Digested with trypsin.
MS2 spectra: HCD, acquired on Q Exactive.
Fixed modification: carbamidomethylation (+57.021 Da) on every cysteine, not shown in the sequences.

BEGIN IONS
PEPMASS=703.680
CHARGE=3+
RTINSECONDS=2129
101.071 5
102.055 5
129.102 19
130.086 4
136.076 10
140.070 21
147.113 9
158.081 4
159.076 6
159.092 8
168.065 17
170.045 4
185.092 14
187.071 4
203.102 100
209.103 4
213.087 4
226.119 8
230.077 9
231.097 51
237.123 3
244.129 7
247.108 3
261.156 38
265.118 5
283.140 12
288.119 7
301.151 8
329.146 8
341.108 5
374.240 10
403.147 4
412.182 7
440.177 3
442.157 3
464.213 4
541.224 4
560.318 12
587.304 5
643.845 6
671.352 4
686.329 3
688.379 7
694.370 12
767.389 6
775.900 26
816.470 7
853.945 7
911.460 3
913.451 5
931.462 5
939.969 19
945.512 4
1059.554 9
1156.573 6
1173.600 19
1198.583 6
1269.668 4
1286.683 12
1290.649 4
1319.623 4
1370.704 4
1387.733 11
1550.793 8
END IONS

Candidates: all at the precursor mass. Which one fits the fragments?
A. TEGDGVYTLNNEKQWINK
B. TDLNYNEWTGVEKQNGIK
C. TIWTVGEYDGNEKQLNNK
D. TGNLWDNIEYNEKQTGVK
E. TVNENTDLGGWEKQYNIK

Best fit: A
Match counts for b and y ions: 22 for A, 2 for B, 2 for C, 2 for D and 2 for E.

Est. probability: 99%
Assigned peaks:
101.071  imm. Q
102.055  imm. E
129.102  y1-H2O
130.086  y1-NH3
136.076  imm. Y
147.113  y1
159.076  internal EG-CO
159.092  imm. W
187.071  internal EG
203.102  a2
213.087  b2-H2O
230.077  internal GDG
231.097  b2
237.123  internal YT-CO
244.129  y2-NH3
247.108  internal YT-H2O
261.156  y2
265.118  internal YT
288.119  b3
329.146  internal GDGV
374.240  y3
403.147  b4
442.157  b5-H2O
541.224  b6-H2O
560.318  y4
587.304  y9++
643.845  y10++
671.352  y5-NH3
688.379  y5
694.370  y11++
767.389  y12-NH3++
775.900  y12++
816.470  y6
853.945  y14++
911.460  y15++
931.462  y16-NH3++
939.969  y16++
945.512  y7
1059.554  y8
1156.573  y9-NH3
1173.600  y9
1269.668  y10-NH3
1286.683  y10
1370.704  y11-NH3
1387.733  y11
1550.793  y12